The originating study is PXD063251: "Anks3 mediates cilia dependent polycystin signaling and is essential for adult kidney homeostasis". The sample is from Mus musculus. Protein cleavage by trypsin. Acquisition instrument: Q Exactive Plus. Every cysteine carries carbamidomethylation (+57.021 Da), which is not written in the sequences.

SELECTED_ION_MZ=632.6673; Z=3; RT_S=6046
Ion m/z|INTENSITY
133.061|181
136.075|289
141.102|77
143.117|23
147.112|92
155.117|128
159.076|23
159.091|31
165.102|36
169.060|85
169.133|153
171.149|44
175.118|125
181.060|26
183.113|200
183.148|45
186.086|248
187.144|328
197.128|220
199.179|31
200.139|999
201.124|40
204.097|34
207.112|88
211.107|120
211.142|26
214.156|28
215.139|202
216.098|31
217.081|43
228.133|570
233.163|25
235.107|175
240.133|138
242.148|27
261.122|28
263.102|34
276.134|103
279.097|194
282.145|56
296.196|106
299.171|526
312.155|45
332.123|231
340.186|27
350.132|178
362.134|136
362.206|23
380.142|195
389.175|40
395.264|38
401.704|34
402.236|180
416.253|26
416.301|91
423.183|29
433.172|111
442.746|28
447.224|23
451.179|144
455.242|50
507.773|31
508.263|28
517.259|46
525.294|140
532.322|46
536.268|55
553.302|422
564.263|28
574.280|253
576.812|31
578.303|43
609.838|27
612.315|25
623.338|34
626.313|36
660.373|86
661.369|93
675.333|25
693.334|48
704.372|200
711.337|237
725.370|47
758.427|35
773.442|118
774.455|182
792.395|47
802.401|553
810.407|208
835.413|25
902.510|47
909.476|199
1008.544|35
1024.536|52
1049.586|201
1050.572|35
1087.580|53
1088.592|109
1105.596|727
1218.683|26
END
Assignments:
  136.075 immonium Y
  147.112 y1
  169.133 PV-CO internal
  183.148 LP-CO internal
  187.144 TL-CO internal
  197.128 PV internal
  200.139 a2
  207.112 AY-CO internal
  211.107 b2-NH3
  211.142 LP internal
  215.139 TL internal
  217.081 DT internal
  228.133 b2
  235.107 AY internal
  279.097 YD internal
  282.145 b3-NH3
  296.196 PVV internal
  299.171 b3
  350.132 AYD internal
  362.134 YDT-H2O internal
  380.142 YDT internal
  395.264 PVVV internal
  402.236 y4
  451.179 AYDT internal
  455.242 y9 2+
  517.259 y5
  532.322 PVVVH internal
  553.302 y11 2+
  574.280 y6
  609.838 y12 2+
  660.373 y13 2+
  693.334 y7-H2O
  711.337 y7
  792.395 y8-H2O
  810.407 y8
  909.476 y9
  1008.544 y10
  1087.580 y11-H2O
  1105.596 y11
  1218.683 y12
Peptide matches:
* NLAYDTLPVVVHGN[+0.9840]GPTK, probability 99%
Mods: deamidation on N14
Calculated monoisotopic mass: 1894.9789 Da
Mass error: +0.6 ppm
Bond coverage: 13 of 17
Measured neutral mass: 1894.980 Da